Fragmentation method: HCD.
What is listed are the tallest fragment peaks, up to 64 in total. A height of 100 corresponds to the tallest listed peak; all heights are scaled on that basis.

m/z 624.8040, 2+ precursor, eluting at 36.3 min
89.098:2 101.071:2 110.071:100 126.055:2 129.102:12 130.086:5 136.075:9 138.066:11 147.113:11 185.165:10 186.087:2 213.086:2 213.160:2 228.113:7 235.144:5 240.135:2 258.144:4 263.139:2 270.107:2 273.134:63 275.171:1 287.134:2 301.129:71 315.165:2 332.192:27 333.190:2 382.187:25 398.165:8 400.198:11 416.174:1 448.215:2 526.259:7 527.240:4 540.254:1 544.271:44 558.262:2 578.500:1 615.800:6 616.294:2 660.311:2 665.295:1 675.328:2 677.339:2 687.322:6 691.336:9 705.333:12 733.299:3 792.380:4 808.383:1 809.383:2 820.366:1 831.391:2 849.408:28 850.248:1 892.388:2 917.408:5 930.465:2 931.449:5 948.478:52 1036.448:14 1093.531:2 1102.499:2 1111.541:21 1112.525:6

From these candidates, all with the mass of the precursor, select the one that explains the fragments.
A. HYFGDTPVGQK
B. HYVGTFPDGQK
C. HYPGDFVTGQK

Choice B, HYVGTFPDGQK.

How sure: 0.99
Fragment ions:
101.071	Q immonium
110.071	H immonium
129.102	y1-H2O
130.086	y1-NH3
136.075	Y immonium
147.113	y1
186.087	int(GQ)
213.086	int(PD)
235.144	int(YV-CO)
258.144	y2-NH3
263.139	int(YV)
270.107	int(PDG)
273.134	a2
275.171	y2
301.129	b2
315.165	y3-NH3
332.192	y3
382.187	b3-H2O
398.165	int(PDGQ)
400.198	b3
526.259	y5-H2O
527.240	y5-NH3
540.254	b5-H2O
544.271	y5
558.262	b5
615.800	p-H2O++
616.294	p-NH3++
677.339	a6
687.322	b6-H2O
691.336	y6
705.333	b6
792.380	y7
831.391	y8-H2O
849.408	y8
917.408	b8
930.465	y9-H2O
931.449	y9-NH3
948.478	y9
1093.531	y10-H2O
1102.499	b10
1111.541	y10